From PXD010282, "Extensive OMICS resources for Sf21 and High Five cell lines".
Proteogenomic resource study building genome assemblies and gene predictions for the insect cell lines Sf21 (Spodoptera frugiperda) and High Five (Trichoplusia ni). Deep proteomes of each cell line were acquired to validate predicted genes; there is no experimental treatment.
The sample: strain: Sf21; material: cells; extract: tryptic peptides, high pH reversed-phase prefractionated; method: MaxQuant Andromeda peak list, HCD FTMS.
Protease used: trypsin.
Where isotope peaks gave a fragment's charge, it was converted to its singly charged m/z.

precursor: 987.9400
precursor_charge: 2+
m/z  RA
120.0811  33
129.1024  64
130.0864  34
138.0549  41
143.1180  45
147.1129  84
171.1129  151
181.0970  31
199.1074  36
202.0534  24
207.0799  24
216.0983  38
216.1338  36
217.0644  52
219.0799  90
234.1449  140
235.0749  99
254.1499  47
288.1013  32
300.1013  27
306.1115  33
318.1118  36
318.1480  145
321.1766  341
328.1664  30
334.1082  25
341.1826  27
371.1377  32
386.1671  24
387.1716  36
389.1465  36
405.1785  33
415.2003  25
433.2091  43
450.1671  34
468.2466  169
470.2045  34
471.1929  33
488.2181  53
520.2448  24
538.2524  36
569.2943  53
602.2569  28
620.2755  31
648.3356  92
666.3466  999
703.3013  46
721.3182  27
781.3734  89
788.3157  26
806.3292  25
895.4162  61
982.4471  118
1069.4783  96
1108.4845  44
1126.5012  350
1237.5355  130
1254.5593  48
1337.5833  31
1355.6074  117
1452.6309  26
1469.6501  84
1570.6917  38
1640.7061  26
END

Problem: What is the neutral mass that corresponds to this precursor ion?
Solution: 1973.865 Da, the result of (m/z minus 1.00728) times 2.

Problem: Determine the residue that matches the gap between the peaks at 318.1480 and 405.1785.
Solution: Between the peaks lies a gap of 87.0305, matching serine (S), for which the residue mass is 87.0320.

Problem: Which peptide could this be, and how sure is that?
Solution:
1) VAM(+15.99)STNTQGSSNDPTFSSK [0.99]

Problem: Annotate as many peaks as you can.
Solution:
120.08 imm(F)
129.10 y1-H2O
130.09 y1-NH3
143.12 a2
147.11 y1
171.11 b2
181.10 internal PT-H2O
199.11 internal PT
207.08 internal M(+15.99)S-CO
216.10 internal TN
216.13 y2-H2O
217.06 internal M(+15.99)S-H2O
219.08 internal AM(+15.99)
234.14 y2
235.07 internal M(+15.99)S
254.15 b3-CH4SO
288.10 internal AM(+15.99)S-H2O
306.11 internal AM(+15.99)S
318.15 b3
321.18 y3
341.18 b4-CH4SO
387.17 b4-H2O
405.18 b4
433.21 internal PTFS
450.17 internal M(+15.99)STN
468.25 y4
488.22 b5-H2O
569.29 y5
602.26 b6-H2O
620.28 b6
648.34 y6-H2O
666.35 y6
703.30 b7-H2O
721.32 b7
781.37 y7
895.42 y8
982.45 y9
1069.48 y10
1108.48 y11-H2O
1126.50 y11
1237.54 y12-NH3
1254.56 y12
1355.61 y13
1452.63 y14-NH3
1469.65 y14
1570.69 y15
1640.71 y16-NH3

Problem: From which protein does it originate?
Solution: SFRICE_002641 (SFRICE_002641, A0A2H1V716, Spodoptera frugiperda), residues 53 to 71 (not unique: other genes encoding it, 1).

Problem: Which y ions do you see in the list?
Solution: y1, y2, y3, y4, y5, y6, y7, y8, y9, y10, y11, y12, y13, y14 and y15.

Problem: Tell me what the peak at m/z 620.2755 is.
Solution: The m/z 620.2755 peak is b6, meaning the first 6 residues (VAMSTN), charge 1+.

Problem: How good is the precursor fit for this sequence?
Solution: Using the theoretical m/z of 987.9391, one obtains an error of +0.9 ppm.